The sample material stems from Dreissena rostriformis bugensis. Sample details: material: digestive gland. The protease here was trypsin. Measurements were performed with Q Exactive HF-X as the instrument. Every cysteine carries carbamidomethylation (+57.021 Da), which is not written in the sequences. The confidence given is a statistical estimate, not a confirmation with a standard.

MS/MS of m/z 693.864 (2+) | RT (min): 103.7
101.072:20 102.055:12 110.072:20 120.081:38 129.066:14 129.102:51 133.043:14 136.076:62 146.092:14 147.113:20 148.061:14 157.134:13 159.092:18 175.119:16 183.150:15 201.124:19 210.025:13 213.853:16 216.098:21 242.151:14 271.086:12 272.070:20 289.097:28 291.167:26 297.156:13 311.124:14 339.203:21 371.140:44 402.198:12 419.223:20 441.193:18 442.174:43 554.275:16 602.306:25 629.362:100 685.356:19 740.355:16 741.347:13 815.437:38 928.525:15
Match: QCVALWPLQSGK
Confidence: 0.99
Modified residues: only the fixed ones
Elemental formula: C62H99N17O17S
Monoisotopic mass: 1385.7126 Da
Explained intensity: 65%
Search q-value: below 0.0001
Observed mass: 1385.713 Da
Order taken from the database: Q1-C2, V3-A4, P7-L8, S10-G11
Labelled peaks:
ion	m/z
a1	101.072
y1-H2O	129.102
immonium C(cam)	133.043
y1	147.113
immonium W	159.092
int QS	216.098
int LQ	242.151
b2-H2O	271.086
b2-NH3	272.070
b2	289.097
y3	291.167
int PLQ	339.203
b3-NH3	371.140
y4-NH3	402.198
y4	419.223
b4-H2O	441.193
b4-NH3	442.174
b5-H2O	554.275
y6	629.362
precursor-NH3²⁺	685.356
b6-H2O	740.355
y7	815.437
y8	928.525